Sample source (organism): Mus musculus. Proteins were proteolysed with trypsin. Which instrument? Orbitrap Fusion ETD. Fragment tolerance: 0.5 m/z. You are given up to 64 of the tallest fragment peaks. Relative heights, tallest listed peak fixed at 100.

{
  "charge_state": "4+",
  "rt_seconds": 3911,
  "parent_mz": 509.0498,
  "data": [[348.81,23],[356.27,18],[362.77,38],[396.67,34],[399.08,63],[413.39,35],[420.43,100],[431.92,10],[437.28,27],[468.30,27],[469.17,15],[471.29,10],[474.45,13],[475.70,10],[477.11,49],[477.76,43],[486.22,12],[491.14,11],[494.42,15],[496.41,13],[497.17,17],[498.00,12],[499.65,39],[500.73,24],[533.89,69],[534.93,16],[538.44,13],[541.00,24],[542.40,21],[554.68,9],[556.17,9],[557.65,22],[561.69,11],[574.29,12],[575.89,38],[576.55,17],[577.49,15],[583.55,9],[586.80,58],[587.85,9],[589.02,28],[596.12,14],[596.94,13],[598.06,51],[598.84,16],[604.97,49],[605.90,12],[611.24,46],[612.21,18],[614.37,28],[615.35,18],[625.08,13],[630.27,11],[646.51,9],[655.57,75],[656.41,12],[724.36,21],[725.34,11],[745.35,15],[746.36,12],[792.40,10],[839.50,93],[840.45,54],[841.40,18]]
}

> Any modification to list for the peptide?
The answer is no.

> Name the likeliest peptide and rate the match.
  LRPEDITQIQPQQLLLK | 0.99

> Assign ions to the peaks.
420.43 y7²⁺, 839.50 y7, 655.57 y11²⁺, 533.89 b9²⁺, 840.45 y7 M+1, 598.06 b10²⁺, 477.11 b8²⁺, 604.97 y10²⁺, 611.24 b5, 362.77 b6²⁺, 413.39 b7²⁺, 614.37 y5, 541.00 y9²⁺, 724.36 b6, 612.21 b5 M+1, 486.22 y4, 725.34 b6 M+1, 646.51 b11²⁺ or y11-H2O²⁺